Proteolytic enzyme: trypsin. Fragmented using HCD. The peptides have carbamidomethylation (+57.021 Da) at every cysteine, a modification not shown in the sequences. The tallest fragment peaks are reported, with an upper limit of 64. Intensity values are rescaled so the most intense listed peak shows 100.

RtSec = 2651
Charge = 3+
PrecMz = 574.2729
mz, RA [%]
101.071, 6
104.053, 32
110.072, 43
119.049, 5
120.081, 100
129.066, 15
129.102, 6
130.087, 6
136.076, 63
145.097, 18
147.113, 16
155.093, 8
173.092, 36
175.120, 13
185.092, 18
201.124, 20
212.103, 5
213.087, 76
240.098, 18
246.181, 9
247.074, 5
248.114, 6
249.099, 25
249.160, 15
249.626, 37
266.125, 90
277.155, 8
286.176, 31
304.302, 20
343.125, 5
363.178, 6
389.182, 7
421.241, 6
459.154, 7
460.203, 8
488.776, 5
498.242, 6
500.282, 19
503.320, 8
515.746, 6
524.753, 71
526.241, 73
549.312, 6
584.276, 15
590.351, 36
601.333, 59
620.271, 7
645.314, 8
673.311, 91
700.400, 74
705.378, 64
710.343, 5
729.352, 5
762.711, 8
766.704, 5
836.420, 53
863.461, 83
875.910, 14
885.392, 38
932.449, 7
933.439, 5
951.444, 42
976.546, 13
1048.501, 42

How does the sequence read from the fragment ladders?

The 3+ precursor at m/z 574.2729 corresponds to a neutral mass of 1719.797 Da.

y series read C-terminus first; origin at water plus a proton (19.018):
y1 147.113: +128.095 = K
y2 246.181: +99.068 = V
y? 503.320: +257.139 = tentatively E + K, or R + T, order unknown
y? 590.351: +87.031 = S
y? 705.378: +115.027 = D
y? 836.420: +131.042 = M
y? 951.444: +115.024 = D
y? 1048.501: +97.057 = P
Delta (MH+ - last y): 672.30 = a gap, left open

b-ion ladder, read starting at the N-terminus, from a single proton (1.007):
b2 266.125: +265.118 = tentatively H + Q, order unknown
b3 363.178: +97.053 = P
b4 526.241: +163.063 = Y
b5 673.311: +147.070 = F
b7 885.392: +212.081 = tentatively D + P, order unknown

Reading, N- to C-terminus: {265.118}PYFPDMDS{257.139}VK (unresolved stretches are given as masses).

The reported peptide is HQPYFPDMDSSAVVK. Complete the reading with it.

Gap 265.118 -> HQ (265.117)
Gap 257.139 -> SAV (257.138)
Total: 1719.793 Da calculated, 1719.797 Da from the precursor.

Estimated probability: 0.99
Fragment assignments: immonium Q 101.071, immonium M 104.053, immonium H 110.072, immonium F 120.081, y1-H2O 129.102, y1-NH3 130.087, immonium Y 136.076, y1 147.113, int. PD-CO 185.092, int. PD 213.087, y2 246.181, int. DM 247.074, b2-H2O 248.114, b2-NH3 249.099, b2 266.125, b3 363.178, int. QPY 389.182, int. PDMD 459.154, y5 503.320, y10-H2O++ 515.746, y10++ 524.753, b4 526.241, y6 590.351, int. PYFPD 620.271, a5 645.314, b5 673.311, y7 705.378, y8 836.420, b7 885.392, y9-H2O 933.439, y9 951.444, y10 1048.501